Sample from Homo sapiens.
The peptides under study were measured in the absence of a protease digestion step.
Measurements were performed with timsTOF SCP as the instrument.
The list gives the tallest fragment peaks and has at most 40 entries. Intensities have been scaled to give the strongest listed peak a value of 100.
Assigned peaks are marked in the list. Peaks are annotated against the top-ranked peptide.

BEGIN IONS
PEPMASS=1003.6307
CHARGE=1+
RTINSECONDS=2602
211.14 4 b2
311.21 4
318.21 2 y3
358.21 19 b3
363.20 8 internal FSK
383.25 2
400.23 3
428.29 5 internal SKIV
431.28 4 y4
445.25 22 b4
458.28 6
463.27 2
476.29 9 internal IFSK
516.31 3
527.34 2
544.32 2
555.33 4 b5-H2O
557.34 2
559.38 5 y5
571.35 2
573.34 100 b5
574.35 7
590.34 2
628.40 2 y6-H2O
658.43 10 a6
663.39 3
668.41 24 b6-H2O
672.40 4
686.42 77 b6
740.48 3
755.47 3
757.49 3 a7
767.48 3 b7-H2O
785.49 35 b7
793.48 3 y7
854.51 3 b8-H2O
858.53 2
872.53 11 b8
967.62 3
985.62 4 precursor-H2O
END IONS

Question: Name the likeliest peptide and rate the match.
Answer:
- PIFSKIVSL (high, 99%)